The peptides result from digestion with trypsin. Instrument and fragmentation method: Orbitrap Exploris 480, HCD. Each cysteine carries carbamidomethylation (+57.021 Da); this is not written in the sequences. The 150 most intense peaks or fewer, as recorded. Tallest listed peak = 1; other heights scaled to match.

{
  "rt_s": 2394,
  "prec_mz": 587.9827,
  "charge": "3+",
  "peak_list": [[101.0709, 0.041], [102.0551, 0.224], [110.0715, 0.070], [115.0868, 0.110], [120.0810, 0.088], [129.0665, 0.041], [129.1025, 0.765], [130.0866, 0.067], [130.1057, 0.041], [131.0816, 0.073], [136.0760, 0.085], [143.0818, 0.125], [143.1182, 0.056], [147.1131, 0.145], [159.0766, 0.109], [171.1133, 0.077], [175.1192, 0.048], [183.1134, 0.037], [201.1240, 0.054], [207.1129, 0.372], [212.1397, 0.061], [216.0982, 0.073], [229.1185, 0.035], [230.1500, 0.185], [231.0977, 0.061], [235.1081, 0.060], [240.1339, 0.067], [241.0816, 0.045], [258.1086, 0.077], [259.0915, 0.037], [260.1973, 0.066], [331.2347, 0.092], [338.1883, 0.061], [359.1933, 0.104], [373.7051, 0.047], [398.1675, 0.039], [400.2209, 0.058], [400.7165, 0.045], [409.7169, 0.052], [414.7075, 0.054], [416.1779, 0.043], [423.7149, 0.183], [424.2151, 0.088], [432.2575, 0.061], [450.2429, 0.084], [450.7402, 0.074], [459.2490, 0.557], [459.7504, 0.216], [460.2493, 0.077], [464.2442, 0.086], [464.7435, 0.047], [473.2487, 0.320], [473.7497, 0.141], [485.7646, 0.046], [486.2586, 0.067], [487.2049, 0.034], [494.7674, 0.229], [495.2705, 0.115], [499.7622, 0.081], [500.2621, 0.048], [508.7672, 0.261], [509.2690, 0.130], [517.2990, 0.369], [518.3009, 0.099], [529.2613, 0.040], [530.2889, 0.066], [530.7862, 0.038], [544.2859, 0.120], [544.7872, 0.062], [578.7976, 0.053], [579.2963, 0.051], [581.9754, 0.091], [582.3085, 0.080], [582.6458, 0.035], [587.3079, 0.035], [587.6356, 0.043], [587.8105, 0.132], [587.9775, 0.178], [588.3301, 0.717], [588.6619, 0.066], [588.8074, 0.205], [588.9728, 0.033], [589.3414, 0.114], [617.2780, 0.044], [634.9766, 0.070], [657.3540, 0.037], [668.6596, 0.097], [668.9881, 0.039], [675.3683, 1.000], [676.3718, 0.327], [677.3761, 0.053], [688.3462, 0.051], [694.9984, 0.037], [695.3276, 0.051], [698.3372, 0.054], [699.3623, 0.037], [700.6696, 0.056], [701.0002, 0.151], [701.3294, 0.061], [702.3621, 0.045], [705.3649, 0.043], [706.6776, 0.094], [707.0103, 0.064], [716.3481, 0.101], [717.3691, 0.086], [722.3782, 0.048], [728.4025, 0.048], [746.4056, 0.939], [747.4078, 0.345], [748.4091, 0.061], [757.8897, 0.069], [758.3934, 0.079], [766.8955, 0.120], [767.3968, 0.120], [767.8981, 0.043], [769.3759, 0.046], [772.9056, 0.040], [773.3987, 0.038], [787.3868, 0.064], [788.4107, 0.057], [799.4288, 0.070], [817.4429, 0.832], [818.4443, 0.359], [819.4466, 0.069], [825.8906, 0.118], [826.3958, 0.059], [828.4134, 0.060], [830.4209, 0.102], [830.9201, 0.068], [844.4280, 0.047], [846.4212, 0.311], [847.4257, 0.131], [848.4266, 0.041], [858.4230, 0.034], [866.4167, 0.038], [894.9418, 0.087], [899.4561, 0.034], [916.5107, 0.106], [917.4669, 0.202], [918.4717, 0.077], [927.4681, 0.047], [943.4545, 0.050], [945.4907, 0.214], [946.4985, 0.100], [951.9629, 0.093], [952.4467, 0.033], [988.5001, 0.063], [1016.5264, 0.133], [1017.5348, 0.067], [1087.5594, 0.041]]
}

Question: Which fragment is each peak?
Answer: 147.11 = y1 +K; 260.20 = y2 +L; 331.23 = y3 +A; 517.30 = y5 +GE; 675.37 = y7 +SA; 338.19 = y7++; 746.41 = y8 +A; 373.71 = y8++; 817.44 = y9 +A; 916.51 = y10 +V; 766.90 = y15++; 230.15 = b2 +TK; 359.19 = b3 +E; 846.42 = b7; 423.71 = b7++; 945.49 = b8 +V; 473.25 = b8++; 1016.53 = b9 +A; 508.77 = b9++; 1087.56 = b10 +A; 544.29 = b10++; 716.35 = b14++; 129.10 = y1-H2O; 130.09 = y1-NH3; 657.35 = y7-H2O; 799.43 = y9-H2O; 400.22 = y9-H2O++; 450.24 = y10-NH3++; 757.89 = y15-H2O++; 212.14 = b2-H2O; 699.36 = b6-H2O; 828.41 = b7-H2O; 414.71 = b7-H2O++; 464.24 = b8-H2O++; 499.76 = b9-H2O++; 578.80 = b11-H2O++; 581.98 = prec-H2O+++; 587.98 = prec+++; 101.07 = int. AG-CO; 115.09 = int. AA-CO; 129.07 = int. AG; 131.08 = int. AS-CO; 143.08 = int. AA; 143.12 = int. VA-CO; 159.08 = int. AS; 171.11 = int. VA; 201.12 = int. EV-CO; 216.10 = int. SAG; 229.12 = int. EV; 231.10 = int. TE; 241.08 = int. EE-H2O; 258.11 = int. AGE; 259.09 = int. EE; 102.06 = immonium E; 130.11 = y1-H2O M+1; 424.22 = b7++ M+1; 450.74 = y10-NH3++ M+1; 464.74 = b8-H2O++ M+1; 473.75 = b8++ M+1; 500.26 = b9-H2O++ M+1; 509.27 = b9++ M+1; 518.30 = y5 M+1; 544.79 = b10++ M+1; 579.30 = b11-H2O++ M+1; 582.31 = prec-H2O+++ M+1; 582.65 = prec-H2O+++ M+2; 676.37 = y7 M+1; 677.38 = y7 M+2; 747.41 = y8 M+1; 748.41 = y8 M+2; 758.39 = y15-H2O++ M+1; 767.40 = y15++ M+1; 767.90 = y15++ M+2; 818.44 = y9 M+1; 819.45 = y9 M+2; 847.43 = b7 M+1; 848.43 = b7 M+2; 946.50 = b8 M+1; 1017.53 = b9 M+1

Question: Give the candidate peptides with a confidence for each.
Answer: TKEKTEEVAASAGEALK
Conf.: 0.99

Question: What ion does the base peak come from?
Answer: The annotation at m/z 675.3683 is y7, which stands for the last 7 residues (SAGEALK), charge 1+.

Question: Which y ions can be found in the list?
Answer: y1, y2, y3, y5, y7, y8, y9, y10 and y15.

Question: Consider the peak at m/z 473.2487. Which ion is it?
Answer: The m/z 473.2487 peak is b8++, meaning the first 8 residues (TKEKTEEV), charge 2+.

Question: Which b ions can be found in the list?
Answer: b2, b3, b7, b8, b9, b10 and b14.